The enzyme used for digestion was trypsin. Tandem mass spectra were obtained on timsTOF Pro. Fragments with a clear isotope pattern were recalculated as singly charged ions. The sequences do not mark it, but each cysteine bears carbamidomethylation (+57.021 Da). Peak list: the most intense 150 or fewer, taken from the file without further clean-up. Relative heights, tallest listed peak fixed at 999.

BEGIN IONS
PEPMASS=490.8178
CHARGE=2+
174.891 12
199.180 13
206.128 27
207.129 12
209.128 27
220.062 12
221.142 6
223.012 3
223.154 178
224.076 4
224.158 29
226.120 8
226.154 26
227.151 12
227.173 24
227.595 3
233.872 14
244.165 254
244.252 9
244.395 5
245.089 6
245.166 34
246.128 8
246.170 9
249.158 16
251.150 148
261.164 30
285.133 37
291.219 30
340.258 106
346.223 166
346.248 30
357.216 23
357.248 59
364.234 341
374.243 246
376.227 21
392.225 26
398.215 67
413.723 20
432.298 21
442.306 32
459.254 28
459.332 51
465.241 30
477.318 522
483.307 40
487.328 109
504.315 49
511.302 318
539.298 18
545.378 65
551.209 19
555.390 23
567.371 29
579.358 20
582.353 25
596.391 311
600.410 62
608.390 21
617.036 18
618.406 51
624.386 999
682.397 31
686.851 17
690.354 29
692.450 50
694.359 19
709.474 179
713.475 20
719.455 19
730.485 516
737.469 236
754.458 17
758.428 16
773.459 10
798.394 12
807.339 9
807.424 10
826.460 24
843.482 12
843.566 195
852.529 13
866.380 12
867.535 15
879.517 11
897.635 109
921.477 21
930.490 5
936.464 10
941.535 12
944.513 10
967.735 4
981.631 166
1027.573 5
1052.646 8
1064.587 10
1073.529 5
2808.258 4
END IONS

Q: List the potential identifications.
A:
- HILLFLPK [0.99]

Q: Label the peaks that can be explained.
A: b5 624.39 | b4 477.32 | y6 730.49 | b3 364.23 | a5 596.39 | y2 244.17 | internal-LLF 374.24 | b6 737.47 | y7 843.57 | a6 709.47 | a2 223.15 | b3-H2O 346.22 | b2 251.15 | internal-ILLF 487.33 | internal-ILL 340.26 | y3 357.25 | y4 504.32 | a2 iso1 224.16 | y2-H2O 226.15 | internal-IL 227.17 | b6-H2O 719.46 | internal-IL-CO 199.18

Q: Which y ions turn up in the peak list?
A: y2, y3, y4, y6 and y7.

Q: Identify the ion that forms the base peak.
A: The annotation at m/z 624.386 is b5, which stands for the first 5 residues (HILLF), charge 1+.

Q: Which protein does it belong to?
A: Protein disulfide-isomerase (P4hb, P09103), residues 258 to 265.

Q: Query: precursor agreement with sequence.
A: Error -0.8 ppm vs. calculated m/z 490.8182.